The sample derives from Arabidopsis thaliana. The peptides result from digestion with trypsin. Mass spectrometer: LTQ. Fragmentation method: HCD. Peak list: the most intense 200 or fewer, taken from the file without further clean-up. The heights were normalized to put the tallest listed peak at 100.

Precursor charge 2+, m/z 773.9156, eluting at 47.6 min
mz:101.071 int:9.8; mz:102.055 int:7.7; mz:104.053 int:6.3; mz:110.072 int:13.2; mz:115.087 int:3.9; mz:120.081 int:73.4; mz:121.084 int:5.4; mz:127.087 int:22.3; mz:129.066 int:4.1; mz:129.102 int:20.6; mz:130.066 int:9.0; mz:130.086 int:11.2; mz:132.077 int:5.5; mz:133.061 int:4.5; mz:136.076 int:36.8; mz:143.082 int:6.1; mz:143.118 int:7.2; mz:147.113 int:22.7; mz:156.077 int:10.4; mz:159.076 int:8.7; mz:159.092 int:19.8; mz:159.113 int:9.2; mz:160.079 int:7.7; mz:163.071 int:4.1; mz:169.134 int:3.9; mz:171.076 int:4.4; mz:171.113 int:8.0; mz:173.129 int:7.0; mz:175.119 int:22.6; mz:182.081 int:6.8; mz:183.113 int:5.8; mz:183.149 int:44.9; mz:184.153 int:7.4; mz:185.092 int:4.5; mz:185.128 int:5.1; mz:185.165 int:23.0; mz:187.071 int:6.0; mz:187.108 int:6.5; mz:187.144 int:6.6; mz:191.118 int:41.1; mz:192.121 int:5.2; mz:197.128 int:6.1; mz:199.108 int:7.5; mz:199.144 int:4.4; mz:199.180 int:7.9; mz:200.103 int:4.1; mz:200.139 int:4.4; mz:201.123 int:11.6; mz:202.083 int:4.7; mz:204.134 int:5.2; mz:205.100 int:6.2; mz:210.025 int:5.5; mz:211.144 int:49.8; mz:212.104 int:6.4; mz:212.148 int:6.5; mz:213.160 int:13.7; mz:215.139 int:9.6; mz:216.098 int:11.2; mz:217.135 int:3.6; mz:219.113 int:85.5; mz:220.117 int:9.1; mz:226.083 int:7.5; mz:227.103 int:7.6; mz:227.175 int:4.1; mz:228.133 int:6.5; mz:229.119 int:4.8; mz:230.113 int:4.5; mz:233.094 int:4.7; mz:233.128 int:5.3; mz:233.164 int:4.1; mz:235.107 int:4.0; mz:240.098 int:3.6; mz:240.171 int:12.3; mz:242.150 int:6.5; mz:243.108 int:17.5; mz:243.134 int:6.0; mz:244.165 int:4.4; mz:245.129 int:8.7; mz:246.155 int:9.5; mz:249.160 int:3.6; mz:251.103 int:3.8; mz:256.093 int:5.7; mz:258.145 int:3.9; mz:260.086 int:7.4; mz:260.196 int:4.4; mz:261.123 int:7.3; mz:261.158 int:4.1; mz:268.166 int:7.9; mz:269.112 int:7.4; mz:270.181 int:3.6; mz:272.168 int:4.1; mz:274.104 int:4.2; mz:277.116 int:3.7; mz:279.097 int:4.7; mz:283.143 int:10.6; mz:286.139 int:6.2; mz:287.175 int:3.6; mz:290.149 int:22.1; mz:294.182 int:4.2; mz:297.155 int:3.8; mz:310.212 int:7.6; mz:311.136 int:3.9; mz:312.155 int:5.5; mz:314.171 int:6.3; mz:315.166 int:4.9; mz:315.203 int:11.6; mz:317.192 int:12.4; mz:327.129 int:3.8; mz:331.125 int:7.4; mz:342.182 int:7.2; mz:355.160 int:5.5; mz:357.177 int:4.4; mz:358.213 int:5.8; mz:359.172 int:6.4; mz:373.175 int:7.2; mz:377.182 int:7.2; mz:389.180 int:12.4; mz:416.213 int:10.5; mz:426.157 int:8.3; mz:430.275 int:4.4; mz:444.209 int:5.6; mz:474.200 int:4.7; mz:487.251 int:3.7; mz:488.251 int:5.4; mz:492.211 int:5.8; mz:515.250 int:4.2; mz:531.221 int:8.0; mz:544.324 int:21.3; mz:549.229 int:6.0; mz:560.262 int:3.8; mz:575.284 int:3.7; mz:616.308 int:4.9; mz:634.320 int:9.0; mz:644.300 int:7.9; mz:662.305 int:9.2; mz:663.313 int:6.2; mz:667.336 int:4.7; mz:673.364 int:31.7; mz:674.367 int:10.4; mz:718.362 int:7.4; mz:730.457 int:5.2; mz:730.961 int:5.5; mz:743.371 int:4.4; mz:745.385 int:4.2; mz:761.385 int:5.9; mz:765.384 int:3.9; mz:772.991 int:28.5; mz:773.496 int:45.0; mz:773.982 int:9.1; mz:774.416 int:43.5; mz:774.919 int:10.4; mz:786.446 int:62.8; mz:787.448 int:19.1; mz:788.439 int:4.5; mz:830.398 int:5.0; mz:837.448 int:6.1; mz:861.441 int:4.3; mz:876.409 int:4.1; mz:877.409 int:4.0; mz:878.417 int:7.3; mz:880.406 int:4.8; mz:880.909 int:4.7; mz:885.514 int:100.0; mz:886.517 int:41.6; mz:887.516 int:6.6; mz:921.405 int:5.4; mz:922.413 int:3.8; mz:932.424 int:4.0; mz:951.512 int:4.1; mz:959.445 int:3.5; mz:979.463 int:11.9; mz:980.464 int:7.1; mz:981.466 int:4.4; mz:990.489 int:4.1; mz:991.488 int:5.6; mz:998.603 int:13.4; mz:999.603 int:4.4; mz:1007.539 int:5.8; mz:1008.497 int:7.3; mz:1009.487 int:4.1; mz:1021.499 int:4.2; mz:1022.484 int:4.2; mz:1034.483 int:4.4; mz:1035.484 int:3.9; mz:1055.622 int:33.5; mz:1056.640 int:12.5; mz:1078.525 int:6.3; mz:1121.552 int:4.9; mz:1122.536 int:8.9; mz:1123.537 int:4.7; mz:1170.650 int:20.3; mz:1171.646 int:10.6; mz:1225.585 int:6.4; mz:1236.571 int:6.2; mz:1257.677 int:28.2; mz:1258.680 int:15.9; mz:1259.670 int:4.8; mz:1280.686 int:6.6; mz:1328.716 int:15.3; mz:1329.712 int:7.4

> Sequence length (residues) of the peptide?
Length: 15 residues.

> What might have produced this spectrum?
- FAASDGIVLENLAAR: firm

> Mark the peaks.
102.055 -> imm. E, 115.087 -> AA-CO internal, 120.081 -> imm. F, 121.084 -> imm. F M+1, 143.082 -> AA internal, 143.118 -> GI-CO internal, 159.076 -> AS internal, 171.113 -> GI internal, 175.119 -> y1+, 185.128 -> LA internal, 185.165 -> IV-CO internal, 191.118 -> a2+, 192.121 -> a2+ M+1, 200.139 -> NL-CO internal, 212.104 -> AAS-H2O internal, 213.160 -> IV internal, 215.139 -> LE-CO internal, 219.113 -> b2+, 220.117 -> b2+ M+1, 228.133 -> NL internal, 230.113 -> AAS internal, 243.134 -> LE internal, 246.155 -> y2+, 256.093 -> ASD-H2O internal, 260.086 -> SDG internal, 270.181 -> GIV internal, 274.104 -> ASD internal, 286.139 -> DGI internal, 290.149 -> b3+, 317.192 -> y3+, 331.125 -> ASDG internal, 357.177 -> LEN internal, 359.172 -> b4-H2O+, 377.182 -> b4+, 430.275 -> y4+, 474.200 -> b5-H2O+, 492.211 -> b5+, 531.221 -> b6-H2O+, 544.324 -> y5+, 549.229 -> b6+, 634.320 -> a7+, 644.300 -> b7-H2O+, 662.305 -> b7+, 663.313 -> b7+ M+1, 673.364 -> y6+, 674.367 -> y6+ M+1, 743.371 -> b8-H2O+, 761.385 -> b8+, 786.446 -> y7+, 787.448 -> y7+ M+1, 885.514 -> y8+, 886.517 -> y8+ M+1, 887.516 -> y8+ M+2, 998.603 -> y9+, 999.603 -> y9+ M+1, 1055.622 -> y10+, 1170.650 -> y11+, 1171.646 -> y11+ M+1, 1257.677 -> y12+, 1258.680 -> y12+ M+1, 1328.716 -> y13+, 1329.712 -> y13+ M+1

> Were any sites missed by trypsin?
Missed cleavages: none.

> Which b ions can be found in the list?
b2, b3, b4, b5, b6, b7 and b8.